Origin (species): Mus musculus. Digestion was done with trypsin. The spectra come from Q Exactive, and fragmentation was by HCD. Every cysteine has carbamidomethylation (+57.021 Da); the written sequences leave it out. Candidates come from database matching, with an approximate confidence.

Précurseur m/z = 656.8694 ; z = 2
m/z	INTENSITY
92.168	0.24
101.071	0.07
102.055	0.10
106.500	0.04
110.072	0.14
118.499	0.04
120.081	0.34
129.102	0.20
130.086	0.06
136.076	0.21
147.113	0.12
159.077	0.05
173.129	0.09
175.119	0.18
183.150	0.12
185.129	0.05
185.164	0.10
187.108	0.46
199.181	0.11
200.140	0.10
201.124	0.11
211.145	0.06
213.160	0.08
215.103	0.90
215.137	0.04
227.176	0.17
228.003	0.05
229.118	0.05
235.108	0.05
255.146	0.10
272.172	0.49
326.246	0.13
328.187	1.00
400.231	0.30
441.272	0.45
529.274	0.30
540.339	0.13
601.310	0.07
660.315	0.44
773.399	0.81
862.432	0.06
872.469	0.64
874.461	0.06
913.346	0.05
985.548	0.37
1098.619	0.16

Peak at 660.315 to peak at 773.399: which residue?
The two peaks differ by 113.084; this matches leucine or isoleucine (L/I), residue mass 113.084.

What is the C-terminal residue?
Arginine [R].

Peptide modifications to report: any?
No, none to report.

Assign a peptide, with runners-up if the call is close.
DVLLVLMEGAPR (very strong, 99%)

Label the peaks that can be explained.
328.187 = b3, 215.103 = b2, 773.399 = y7, 872.469 = y8, 272.172 = y2, 187.108 = a2, 441.272 = b4, 660.315 = y6, 985.548 = y9, 529.274 = y5, 400.231 = y4, 175.119 = y1, 227.176 = LL internal, 540.339 = b5, 326.246 = VLL internal, 199.181 = LL-CO internal, 255.146 = y2-NH3, 102.055 = immonium E, 185.164 = VL-CO internal, 213.160 = VL internal

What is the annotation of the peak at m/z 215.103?
m/z: 215.103 | Ion: b2 | Description: the first 2 residues (DV), charge 1+

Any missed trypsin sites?
Zero missed sites.